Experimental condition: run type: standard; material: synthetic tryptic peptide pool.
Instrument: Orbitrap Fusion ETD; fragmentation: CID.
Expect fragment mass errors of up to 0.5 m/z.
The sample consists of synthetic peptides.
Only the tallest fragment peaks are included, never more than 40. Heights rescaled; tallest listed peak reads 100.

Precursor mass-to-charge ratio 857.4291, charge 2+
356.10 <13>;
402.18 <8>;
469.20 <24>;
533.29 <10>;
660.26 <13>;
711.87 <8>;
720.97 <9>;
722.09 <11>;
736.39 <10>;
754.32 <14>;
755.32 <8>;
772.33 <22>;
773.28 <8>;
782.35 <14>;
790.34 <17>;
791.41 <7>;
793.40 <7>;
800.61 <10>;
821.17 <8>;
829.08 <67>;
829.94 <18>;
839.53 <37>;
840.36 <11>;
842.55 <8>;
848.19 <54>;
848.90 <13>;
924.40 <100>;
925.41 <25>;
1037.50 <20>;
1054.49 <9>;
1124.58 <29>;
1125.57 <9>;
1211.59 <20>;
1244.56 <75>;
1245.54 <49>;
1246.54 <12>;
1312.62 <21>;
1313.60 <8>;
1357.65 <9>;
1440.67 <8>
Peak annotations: 533.29 = y5, 924.40 = y8 +PFF, 1037.50 = y9 +L, 1124.58 = y10 +S, 1211.59 = y11 +S, 1312.62 = y12 +T, 1440.67 = y13 +Q, 720.97 = y13^2, 402.18 = b3 +C[Carbamidomethyl]LQ, 790.34 = b7, 711.87 = y13-18^2, 660.26 = b6-17, 772.33 = b7-18, 848.19 = precursor-18^2, 791.41 = b7 iso1, 925.41 = y8 iso1, 1125.57 = y10 iso1, 1313.60 = y12 iso1
Suggested sequence: C[Carbamidomethyl]LQTSSLPFFSVEAK [0.99]
Chemical formula: C77H120N18O24S
Monoisotopic mass: 1712.8444 Da
Mass error: -0.4 ppm
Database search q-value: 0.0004
Neutral mass: 1712.844 Da
Order not shown by the fragments: C1-L2, P8-F10, S11-K15